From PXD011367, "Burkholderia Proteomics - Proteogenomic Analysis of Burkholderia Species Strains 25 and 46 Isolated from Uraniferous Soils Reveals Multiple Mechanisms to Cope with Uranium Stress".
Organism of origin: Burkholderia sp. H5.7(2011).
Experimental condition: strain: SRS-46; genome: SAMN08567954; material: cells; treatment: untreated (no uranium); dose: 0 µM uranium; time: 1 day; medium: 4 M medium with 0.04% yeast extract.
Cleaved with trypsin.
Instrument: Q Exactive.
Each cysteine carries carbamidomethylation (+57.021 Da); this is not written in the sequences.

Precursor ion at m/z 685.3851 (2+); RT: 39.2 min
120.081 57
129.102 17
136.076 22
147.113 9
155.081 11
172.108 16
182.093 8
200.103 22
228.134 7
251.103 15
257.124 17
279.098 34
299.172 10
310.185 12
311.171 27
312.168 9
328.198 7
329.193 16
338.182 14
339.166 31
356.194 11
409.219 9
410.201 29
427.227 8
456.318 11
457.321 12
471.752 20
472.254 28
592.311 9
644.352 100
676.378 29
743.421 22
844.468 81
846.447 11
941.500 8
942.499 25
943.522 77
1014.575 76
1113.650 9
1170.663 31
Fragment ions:
120.08: Imm-F
155.08: int PG
312.17: y3-NH3
328.20: a4
329.19: y3
338.18: b4-H2O
339.17: b4-NH3
356.19: b4
409.22: b5-H2O
410.20: b5-NH3
427.23: b5
644.35: y6
676.38: precursor-H2O^2
743.42: y7
844.47: y8
1014.58: y10
Shortlist:
- NAGIAVTVPFAPGR 0.90
Modifications: none
Formula: C62H100N18O17
Intensity explained: 53%
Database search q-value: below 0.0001
Source protein: Catalase-peroxidase (katG, A0AA88Z6Z4)
Residues: 545-558